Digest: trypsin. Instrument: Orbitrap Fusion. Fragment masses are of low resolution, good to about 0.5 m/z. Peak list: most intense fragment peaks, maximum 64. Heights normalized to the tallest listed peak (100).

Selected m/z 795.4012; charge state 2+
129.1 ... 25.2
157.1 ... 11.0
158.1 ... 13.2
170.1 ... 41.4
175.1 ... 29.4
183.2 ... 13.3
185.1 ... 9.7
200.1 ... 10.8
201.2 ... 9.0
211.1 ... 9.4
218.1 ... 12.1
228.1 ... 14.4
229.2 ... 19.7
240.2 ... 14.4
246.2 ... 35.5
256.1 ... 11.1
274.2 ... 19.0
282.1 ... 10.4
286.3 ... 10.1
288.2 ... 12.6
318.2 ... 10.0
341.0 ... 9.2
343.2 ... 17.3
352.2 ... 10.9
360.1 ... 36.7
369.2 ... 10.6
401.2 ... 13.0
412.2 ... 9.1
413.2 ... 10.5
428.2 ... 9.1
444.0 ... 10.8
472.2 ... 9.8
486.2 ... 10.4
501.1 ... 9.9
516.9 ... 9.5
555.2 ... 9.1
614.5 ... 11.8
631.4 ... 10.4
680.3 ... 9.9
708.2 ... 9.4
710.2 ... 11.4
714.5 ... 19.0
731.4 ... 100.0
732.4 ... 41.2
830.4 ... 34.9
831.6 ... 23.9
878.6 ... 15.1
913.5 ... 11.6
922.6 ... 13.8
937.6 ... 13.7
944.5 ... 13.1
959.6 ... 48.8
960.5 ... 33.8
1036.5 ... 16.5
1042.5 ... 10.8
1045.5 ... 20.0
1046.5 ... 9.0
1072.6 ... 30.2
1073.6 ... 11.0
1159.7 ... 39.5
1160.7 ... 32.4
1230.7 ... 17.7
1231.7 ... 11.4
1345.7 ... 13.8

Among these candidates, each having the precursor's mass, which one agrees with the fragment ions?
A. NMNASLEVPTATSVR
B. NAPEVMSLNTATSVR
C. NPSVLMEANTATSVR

Result: A, NMNASLEVPTATSVR. How many b and y ions does each candidate match? 11 for A, 3 for B and 2 for C.

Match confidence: 0.99
Matched peaks:
157.1,y1-H2O
158.1,y1-NH3
175.1,y1
218.1,a2
228.1,b2-H2O
229.2,b2-NH3
246.2,b2
256.1,y2-H2O
274.2,y2
343.2,b3-NH3
360.1,b3
413.2,b4-H2O
501.1,b5-NH3
631.4,b6
731.4,y7
732.4,y7 13C
830.4,y8
831.6,y8 13C
959.6,y9
960.5,y9 13C
1072.6,y10
1073.6,y10 13C
1159.7,y11
1160.7,y11 13C
1230.7,y12
1231.7,y12 13C